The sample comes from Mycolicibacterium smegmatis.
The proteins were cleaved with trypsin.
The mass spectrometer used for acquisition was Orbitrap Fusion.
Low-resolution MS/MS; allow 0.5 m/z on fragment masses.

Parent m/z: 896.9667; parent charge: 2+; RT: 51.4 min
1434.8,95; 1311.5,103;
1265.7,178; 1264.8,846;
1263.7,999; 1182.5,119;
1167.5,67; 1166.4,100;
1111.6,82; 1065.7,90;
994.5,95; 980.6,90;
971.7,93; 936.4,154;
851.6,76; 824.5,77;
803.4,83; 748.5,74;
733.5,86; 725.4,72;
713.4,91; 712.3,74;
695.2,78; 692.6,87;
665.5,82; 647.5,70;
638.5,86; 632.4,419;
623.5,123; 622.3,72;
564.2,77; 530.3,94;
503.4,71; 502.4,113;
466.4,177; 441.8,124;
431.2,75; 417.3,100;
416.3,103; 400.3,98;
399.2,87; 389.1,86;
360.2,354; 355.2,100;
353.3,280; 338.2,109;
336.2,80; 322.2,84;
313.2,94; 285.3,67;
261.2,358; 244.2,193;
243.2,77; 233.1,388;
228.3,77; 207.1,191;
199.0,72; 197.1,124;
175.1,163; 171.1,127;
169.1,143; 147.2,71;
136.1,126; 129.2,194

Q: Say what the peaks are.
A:
  136.1 Y immonium
  175.1 y1
  233.1 a2
  243.2 b2-H2O
  261.2 b2
  338.2 y2
  360.2 b3
  389.1 a4
  399.2 b4-H2O
  502.4 a5
  530.3 b5
  564.2 y4-NH3
  632.4 y10++
  695.2 y5
  936.4 y7
  1065.7 y8
  1263.7 y10
  1264.8 y10 iso1

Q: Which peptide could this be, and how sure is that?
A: M(ox)LVGIPTEIKNNEYR, 0.99